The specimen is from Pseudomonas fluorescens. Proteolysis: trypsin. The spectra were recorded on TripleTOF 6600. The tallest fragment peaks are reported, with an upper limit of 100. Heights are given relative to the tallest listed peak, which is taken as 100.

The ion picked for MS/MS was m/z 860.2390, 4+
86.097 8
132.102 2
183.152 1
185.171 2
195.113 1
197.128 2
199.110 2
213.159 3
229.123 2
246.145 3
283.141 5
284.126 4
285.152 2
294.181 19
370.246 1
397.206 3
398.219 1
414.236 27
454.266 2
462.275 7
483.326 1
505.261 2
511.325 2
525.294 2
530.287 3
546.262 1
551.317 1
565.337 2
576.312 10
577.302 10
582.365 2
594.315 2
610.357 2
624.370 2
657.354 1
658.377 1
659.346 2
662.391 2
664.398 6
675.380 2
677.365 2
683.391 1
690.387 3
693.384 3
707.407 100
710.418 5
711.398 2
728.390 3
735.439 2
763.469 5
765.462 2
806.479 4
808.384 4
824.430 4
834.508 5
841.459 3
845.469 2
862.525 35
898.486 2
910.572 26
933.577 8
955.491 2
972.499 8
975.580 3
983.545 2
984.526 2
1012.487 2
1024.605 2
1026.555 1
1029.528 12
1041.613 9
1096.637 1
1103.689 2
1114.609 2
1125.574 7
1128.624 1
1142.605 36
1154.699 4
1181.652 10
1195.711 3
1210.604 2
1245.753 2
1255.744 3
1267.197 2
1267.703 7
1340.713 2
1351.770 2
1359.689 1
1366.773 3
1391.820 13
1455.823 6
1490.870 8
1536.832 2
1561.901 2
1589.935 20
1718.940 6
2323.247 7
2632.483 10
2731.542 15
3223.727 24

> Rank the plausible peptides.
LGNLLAQMMGLPTPVYVAPKVEPIVVPPVPANL (prob. 99%)

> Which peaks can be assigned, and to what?
86.097 → immonium L/I
132.102 → y1
195.113 → internal PP
197.128 → internal PV
199.110 → internal PT
213.159 → internal IV
229.123 → y2-NH3
246.145 → y2
283.141 → internal PAN
285.152 → b3
294.181 → internal VPP
397.206 → y4-NH3
414.236 → y4
454.266 → internal PKVE
462.275 → internal PPVPA
511.325 → b5
551.317 → internal PKVEP
565.337 → b6-NH3
576.312 → internal PPVPAN
582.365 → b6
610.357 → y6
690.387 → y7-NH3
693.384 → b7-NH3
707.407 → y7
710.418 → b7
806.479 → y8
824.430 → b8-NH3
841.459 → b8
955.491 → b9-NH3
972.499 → b9
1012.487 → b10-NH3
1029.528 → b10
1114.609 → a11
1125.574 → b11-NH3
1142.605 → b11
1267.197 → b24^2+
1340.713 → b13
1455.823 → y28-NH3^2+
1536.832 → b15
2323.247 → b22
2632.483 → b25
2731.542 → b26

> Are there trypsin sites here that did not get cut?
The peptide has 1, after K20.